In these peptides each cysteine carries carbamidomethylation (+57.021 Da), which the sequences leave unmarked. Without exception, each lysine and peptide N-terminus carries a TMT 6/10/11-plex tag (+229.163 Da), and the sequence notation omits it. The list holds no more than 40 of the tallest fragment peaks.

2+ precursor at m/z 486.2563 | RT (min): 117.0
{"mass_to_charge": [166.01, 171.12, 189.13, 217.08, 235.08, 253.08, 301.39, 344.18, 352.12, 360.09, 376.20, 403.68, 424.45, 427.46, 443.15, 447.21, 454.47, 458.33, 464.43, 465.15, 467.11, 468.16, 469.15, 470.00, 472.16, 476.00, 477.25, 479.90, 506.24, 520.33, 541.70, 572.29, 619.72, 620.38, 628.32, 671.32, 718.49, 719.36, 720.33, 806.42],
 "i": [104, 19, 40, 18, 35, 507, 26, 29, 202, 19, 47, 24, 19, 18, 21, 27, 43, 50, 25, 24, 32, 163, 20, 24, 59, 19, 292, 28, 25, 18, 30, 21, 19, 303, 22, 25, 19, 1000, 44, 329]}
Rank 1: AYGVVSM(+15.99)
Chance of being right: 0.99
Could also be: none found
Chemical formula: C40[13C]4H71N8[15N]O13S
Precursor mass error: -1.7 ppm
Cleavages seen: 4 of 6
Peptide ends: one end was not made by the enzyme
Residues whose order the peaks leave open: Y2-V4
Identified fragments: y1 (166.01), y2-18 (235.08), y2 (253.08), y3 (352.12), b2-17 (447.21), precursor-18^2+ (477.25), b4 (620.38), y6 (671.32), b5 (719.36), b5 iso1 (720.33), b6 (806.42)

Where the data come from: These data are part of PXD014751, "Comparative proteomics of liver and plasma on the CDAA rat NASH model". The biological material was derived from Rattus norvegicus. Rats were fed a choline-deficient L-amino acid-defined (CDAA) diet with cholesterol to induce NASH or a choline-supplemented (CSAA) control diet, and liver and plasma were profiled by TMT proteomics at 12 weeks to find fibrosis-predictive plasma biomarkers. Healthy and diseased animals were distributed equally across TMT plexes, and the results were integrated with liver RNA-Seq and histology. Experimental condition: strain: Han Wistar (RjHan:WI); time: 12 weeks on diet; diet: CDAA and CSAA animals mixed in one TMT plex. Protease used: trypsin. The spectra come from Orbitrap Fusion Lumos, and fragmentation was by CID. Fragments were measured at unit resolution, so match them within 0.5 m/z.